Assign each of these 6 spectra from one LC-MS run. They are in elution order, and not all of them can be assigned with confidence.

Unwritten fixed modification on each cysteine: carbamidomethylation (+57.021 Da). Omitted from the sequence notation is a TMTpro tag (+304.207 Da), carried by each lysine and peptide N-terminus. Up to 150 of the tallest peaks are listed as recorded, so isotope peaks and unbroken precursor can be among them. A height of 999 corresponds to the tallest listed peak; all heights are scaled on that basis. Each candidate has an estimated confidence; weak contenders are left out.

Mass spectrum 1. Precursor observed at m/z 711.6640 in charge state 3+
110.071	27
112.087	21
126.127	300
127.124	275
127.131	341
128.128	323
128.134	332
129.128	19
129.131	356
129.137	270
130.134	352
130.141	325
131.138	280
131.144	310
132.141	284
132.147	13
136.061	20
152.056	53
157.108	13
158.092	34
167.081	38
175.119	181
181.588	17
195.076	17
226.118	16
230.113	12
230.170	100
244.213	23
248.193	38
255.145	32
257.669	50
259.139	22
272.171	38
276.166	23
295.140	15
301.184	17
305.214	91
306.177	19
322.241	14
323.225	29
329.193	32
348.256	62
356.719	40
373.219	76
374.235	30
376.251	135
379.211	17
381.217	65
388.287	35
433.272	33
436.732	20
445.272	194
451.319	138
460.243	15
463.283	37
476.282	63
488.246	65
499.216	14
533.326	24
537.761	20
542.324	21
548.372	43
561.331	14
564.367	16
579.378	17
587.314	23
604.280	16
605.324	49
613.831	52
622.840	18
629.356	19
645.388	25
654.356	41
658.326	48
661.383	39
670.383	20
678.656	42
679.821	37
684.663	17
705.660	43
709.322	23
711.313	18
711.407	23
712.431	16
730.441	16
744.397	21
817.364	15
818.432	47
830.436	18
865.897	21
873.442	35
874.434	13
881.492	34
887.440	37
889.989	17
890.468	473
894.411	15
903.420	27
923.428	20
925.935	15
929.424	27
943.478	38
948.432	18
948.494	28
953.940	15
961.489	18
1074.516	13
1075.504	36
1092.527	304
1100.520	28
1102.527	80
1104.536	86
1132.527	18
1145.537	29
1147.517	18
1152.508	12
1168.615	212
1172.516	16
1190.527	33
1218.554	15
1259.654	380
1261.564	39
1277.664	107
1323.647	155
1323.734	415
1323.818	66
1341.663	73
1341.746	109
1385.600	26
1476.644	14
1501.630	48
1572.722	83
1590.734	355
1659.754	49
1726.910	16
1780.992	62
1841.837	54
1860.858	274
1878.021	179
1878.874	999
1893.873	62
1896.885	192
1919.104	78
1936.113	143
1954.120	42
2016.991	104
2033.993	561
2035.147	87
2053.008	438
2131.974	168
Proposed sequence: AS[Phospho]PSQADSDERESLTR
Estimated confidence: 65%
Could also be: ASPS[Phospho]QADSDERESLTR - 30%
Too few site-determining ions to place the modification firmly.
Peaks accounted for for the first candidate: 112.09 [imm R-17], 126.13 [reporter], 127.12 [reporter], 127.13 [reporter], 128.13 [reporter], 128.13 [reporter], 129.13 [reporter], 129.13 [reporter], 129.14 [reporter], 130.13 [reporter], 130.14 [reporter], 131.14 [reporter], 131.14 [reporter], 132.14 [reporter], 132.15 [reporter], 157.11 [y1-18], 158.09 [y1-17], 175.12 [y1], 259.14 [y2-17], 276.17 [y2], 305.21 [cleaved tag], 348.26 [a1], 376.25 [b1], 381.22 [y6^2], 436.73 [y7-18^2], 445.27 [b2-98], 476.28 [y4], 499.22 [internal-PSQAD], 537.76 [y9-18^2], 542.32 [b3-98], 587.31 [y5-18], 604.28 [y10^2], 605.32 [y5], 629.36 [b4-98], 705.66 [precursor-18^3], 709.32 [b4-18], 744.40 [y6-17], 873.44 [y7-17], 890.47 [y7], 943.48 [b7-98], 1074.52 [y9-18], 1075.50 [y9-17], 1092.53 [y9], 1145.54 [b9-98], 1190.53 [y10-17], 1261.56 [y11-17], 1476.64 [y13-17], 1572.72 [y14-18], 1590.73 [y14], 1659.75 [y15-98]

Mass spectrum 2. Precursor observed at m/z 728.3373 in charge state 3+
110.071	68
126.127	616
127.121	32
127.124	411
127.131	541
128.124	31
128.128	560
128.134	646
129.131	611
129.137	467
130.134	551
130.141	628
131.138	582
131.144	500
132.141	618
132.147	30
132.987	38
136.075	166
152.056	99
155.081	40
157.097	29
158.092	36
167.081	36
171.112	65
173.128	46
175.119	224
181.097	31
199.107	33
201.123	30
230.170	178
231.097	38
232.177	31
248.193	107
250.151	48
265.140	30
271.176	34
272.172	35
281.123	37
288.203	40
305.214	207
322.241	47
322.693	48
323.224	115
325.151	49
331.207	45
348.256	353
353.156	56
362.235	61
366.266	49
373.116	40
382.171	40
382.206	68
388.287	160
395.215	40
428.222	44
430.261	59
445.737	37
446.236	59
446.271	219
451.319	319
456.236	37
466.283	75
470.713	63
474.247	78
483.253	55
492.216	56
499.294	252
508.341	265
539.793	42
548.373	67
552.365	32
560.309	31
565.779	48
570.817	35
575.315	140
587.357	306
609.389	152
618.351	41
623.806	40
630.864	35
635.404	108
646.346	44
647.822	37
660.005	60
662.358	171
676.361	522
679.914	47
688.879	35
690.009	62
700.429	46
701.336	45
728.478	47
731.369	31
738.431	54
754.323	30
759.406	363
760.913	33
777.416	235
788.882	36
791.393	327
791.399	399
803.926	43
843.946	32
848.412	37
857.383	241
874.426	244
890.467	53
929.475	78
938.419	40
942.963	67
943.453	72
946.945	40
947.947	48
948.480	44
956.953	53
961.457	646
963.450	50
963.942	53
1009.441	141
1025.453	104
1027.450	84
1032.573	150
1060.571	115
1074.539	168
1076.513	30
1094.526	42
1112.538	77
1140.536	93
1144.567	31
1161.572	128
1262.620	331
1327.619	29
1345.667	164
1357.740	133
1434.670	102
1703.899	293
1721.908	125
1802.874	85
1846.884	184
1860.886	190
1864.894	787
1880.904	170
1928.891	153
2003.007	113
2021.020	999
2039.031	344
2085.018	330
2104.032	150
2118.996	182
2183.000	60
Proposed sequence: RGS[Phospho]GDTSISM[Oxidation]DTEASIR
Estimated confidence: 98%
Peaks accounted for: 126.13 [reporter], 127.12 [reporter], 127.12 [reporter], 127.13 [reporter], 128.12 [reporter], 128.13 [reporter], 128.13 [reporter], 129.13 [reporter], 129.14 [reporter], 130.13 [reporter], 130.14 [reporter], 131.14 [reporter], 131.14 [reporter], 132.14 [reporter], 132.15 [reporter], 158.09 [y1-17], 175.12 [y1], 271.18 [y2-17], 288.20 [y2], 305.21 [cleaved tag], 322.69 [b4-98^2], 446.27 [y4], 470.71 [b6-18^2], 474.25 [b7-98^2], 575.32 [y5], 587.36 [b3-98], 647.82 [b10-98^2], 676.36 [y6], 754.32 [b11^2], 759.41 [b5-98], 791.39 [y7], 857.38 [b5], 874.43 [y8-64], 938.42 [y8], 961.46 [y9-64], 1025.45 [y9], 1027.45 [b7-18], 1060.57 [b8-98], 1074.54 [y10-64], 1140.54 [b8-18], 1161.57 [y11-64], 1262.62 [y12-64], 1434.67 [y14-64], 2183.00 [precursor]

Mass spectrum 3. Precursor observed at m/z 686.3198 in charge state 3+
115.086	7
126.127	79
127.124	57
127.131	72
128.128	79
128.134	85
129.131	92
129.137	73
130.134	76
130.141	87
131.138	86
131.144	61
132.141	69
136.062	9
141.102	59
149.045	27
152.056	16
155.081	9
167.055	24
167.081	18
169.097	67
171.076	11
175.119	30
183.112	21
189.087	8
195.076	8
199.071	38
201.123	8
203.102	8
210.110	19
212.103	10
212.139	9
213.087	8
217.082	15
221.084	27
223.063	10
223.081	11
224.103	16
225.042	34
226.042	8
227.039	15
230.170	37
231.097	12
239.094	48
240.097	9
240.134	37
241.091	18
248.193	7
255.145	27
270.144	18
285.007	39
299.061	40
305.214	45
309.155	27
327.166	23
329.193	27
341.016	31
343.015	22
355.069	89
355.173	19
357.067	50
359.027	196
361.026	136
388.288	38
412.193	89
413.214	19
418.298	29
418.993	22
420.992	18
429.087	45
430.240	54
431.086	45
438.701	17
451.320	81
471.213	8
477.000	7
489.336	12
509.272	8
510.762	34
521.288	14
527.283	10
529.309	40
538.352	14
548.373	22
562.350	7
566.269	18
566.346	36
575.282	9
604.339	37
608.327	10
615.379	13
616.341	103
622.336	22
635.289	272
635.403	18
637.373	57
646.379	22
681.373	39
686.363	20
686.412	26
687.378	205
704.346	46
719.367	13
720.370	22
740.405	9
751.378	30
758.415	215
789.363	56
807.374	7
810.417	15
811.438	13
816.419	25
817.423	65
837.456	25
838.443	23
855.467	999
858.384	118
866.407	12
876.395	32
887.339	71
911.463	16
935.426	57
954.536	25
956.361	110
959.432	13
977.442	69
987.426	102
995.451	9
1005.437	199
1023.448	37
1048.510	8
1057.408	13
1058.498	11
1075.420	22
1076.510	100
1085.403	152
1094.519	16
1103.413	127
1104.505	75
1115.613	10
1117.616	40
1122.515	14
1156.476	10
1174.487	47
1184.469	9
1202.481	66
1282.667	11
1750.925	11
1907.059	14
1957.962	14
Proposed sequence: DTTEDS[Phospho]ITEDDK
Estimated confidence: 85%
Could also be: other - 15%
Peaks accounted for: 126.13 [reporter], 127.12 [reporter], 127.13 [reporter], 128.13 [reporter], 128.13 [reporter], 129.13 [reporter], 129.14 [reporter], 130.13 [reporter], 130.14 [reporter], 131.14 [reporter], 131.14 [reporter], 132.14 [reporter], 305.21 [cleaved tag], 451.32 [y1], 521.29 [b2], 566.35 [y2], 622.34 [b3], 681.37 [y3], 751.38 [b4], 810.42 [y4], 866.41 [b5], 911.46 [y5], 935.43 [b6-98], 1048.51 [b7-98]

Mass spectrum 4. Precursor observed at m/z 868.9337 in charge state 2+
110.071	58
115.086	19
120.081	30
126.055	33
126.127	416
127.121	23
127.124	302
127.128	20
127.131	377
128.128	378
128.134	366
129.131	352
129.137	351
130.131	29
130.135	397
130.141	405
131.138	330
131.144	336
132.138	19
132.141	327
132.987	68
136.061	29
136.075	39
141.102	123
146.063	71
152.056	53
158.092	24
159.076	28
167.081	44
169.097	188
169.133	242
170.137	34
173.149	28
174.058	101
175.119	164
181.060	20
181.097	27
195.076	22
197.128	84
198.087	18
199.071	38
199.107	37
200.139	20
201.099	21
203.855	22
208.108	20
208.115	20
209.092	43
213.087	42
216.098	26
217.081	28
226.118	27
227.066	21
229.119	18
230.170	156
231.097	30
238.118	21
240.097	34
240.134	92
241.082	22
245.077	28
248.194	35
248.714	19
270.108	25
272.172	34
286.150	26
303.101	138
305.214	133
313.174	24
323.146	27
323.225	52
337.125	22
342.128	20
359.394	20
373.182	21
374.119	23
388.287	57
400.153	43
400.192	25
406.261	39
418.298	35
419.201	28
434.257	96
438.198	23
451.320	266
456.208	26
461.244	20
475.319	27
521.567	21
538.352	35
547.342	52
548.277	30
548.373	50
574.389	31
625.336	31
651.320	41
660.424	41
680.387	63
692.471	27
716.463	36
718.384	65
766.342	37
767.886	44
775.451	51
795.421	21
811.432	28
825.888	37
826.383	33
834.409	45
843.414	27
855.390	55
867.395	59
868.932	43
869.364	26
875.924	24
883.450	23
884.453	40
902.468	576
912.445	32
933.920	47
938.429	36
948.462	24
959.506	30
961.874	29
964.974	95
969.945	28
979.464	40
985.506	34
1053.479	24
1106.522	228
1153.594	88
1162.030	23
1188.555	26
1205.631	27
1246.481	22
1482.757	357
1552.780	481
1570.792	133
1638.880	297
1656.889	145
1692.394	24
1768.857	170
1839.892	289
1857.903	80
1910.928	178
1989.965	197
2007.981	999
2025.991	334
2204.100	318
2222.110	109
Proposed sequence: ELLDS[Phospho]DNDK
Estimated confidence: 90%
Peaks accounted for: 126.13 [reporter], 127.12 [reporter], 127.12 [reporter], 127.13 [reporter], 127.13 [reporter], 128.13 [reporter], 128.13 [reporter], 129.13 [reporter], 129.14 [reporter], 130.13 [reporter], 130.14 [reporter], 130.14 [reporter], 131.14 [reporter], 131.14 [reporter], 132.14 [reporter], 132.14 [reporter], 305.21 [cleaved tag], 406.26 [a1], 434.26 [b1], 451.32 [y1], 547.34 [b2], 660.42 [b3], 680.39 [y3], 775.45 [b4], 795.42 [y4], 868.93 [precursor^2], 959.51 [b6-98], 979.46 [y6-98], 1205.63 [y8-98]

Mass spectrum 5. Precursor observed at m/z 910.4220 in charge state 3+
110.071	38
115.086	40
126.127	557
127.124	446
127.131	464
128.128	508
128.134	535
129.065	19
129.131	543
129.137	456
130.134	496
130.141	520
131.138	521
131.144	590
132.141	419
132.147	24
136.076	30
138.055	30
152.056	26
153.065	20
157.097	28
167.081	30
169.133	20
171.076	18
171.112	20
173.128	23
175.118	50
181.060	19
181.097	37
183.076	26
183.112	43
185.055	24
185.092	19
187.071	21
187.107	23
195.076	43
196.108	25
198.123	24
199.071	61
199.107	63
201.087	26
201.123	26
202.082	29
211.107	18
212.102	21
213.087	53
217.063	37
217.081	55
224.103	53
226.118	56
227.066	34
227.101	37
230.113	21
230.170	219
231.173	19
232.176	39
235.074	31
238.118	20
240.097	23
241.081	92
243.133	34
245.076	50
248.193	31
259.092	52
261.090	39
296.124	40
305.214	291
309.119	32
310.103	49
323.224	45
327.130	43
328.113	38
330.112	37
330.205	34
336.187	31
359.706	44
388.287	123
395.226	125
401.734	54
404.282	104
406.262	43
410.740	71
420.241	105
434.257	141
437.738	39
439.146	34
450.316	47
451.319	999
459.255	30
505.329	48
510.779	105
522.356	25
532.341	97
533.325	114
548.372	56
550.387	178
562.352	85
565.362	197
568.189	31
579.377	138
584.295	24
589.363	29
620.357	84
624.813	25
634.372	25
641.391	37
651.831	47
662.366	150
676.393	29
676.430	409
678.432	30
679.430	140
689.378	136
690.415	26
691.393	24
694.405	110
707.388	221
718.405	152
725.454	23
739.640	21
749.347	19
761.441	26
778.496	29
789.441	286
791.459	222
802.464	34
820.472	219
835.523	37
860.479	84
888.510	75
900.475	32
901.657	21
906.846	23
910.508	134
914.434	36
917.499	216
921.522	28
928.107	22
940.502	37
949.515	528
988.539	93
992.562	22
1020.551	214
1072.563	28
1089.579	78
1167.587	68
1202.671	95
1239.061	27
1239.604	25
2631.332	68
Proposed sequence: DLSSLEAM[Oxidation]SEMEAGS[Phospho]PENK
Estimated confidence: 99%
Peaks accounted for: 126.13 [reporter], 127.12 [reporter], 127.13 [reporter], 128.13 [reporter], 128.13 [reporter], 129.07 [internal-AG], 129.13 [reporter], 129.14 [reporter], 130.13 [reporter], 130.14 [reporter], 131.14 [reporter], 131.14 [reporter], 132.14 [reporter], 132.15 [reporter], 173.13 [internal-LS-28], 183.08 [internal-EA-18], 183.11 [internal-LS-18], 199.07 [internal-SE-18], 199.11 [internal-PE-28], 201.09 [internal-EA], 201.12 [internal-LS], 217.06 [internal-M[Oxidation]S-18], 217.08 [internal-SE], 227.10 [internal-PE], 235.07 [internal-M[Oxidation]S], 243.13 [internal-LE], 261.09 [internal-EM], 305.21 [cleaved tag], 420.24 [b1], 451.32 [y1], 459.26 [y6-98^2], 505.33 [a2], 533.33 [b2], 565.36 [y2], 620.36 [b3], 624.81 [y9-98^2], 676.39 [y3-18], 689.38 [b4-18], 694.41 [y3], 707.39 [b4], 791.46 [y4], 802.46 [b5-18], 820.47 [b5], 860.48 [y5-98], 917.50 [y6-98], 921.52 [a6], 949.52 [b6], 988.54 [y7-98], 992.56 [a7], 1020.55 [b7], 1167.59 [b8]

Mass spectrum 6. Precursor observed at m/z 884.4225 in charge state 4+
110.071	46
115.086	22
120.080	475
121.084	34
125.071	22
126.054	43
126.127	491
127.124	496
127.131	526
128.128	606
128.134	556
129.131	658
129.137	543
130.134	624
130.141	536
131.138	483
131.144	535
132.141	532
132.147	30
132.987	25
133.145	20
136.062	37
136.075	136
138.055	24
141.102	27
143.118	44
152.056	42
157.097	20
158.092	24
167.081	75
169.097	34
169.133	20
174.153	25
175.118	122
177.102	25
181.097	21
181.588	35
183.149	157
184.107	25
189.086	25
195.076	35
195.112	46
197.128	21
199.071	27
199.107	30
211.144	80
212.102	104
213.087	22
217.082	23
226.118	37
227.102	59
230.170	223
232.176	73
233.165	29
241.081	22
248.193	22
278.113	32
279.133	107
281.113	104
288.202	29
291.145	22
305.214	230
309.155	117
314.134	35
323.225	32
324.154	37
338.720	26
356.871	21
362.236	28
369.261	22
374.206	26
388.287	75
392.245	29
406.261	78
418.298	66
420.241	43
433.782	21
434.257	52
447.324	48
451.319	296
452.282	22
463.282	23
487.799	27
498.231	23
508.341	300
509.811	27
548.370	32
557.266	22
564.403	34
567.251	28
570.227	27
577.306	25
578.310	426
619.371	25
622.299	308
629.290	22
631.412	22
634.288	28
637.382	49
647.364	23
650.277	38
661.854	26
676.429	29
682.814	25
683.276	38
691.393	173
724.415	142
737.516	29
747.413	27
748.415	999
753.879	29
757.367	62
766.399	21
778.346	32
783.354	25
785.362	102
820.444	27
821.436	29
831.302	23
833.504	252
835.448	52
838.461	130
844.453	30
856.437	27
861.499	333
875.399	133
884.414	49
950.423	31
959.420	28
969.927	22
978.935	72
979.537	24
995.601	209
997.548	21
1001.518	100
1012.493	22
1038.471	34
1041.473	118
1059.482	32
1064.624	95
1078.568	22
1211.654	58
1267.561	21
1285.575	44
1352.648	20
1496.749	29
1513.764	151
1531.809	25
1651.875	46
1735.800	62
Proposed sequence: TGDLGIPPNPEDRS[Phospho]PS[Phospho]PEPIYNSEGK
Estimated confidence: 99%
Peaks accounted for: 126.13 [reporter], 127.12 [reporter], 127.13 [reporter], 128.13 [reporter], 128.13 [reporter], 129.13 [reporter], 129.14 [reporter], 130.13 [reporter], 130.14 [reporter], 131.14 [reporter], 131.14 [reporter], 132.14 [reporter], 132.15 [reporter], 133.15 [reporter], 136.08 [imm Y], 305.21 [cleaved tag], 309.16 [internal-PPN], 324.15 [internal-PEP], 374.21 [internal-PIY], 406.26 [b1], 451.32 [y1], 463.28 [b2], 498.23 [internal-PEDR], 508.34 [y2], 578.31 [b3], 619.37 [y3-18], 637.38 [y3], 650.28 [internal-PPNPED], 661.85 [y9-18^2], 691.39 [b4], 724.42 [y4], 748.42 [b5], 820.44 [y5-18], 821.44 [y5-17], 833.50 [a6], 838.46 [y5], 861.50 [b6], 1001.52 [y6], 1211.65 [y8]

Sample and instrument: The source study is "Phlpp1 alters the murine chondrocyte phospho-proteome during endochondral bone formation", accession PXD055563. organism=Mus musculus. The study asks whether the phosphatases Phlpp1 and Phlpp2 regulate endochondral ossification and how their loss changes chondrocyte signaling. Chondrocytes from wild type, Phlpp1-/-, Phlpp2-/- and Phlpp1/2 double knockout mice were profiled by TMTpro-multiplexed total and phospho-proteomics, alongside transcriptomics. Enzyme: trypsin. MS/MS acquired on Orbitrap Fusion Lumos.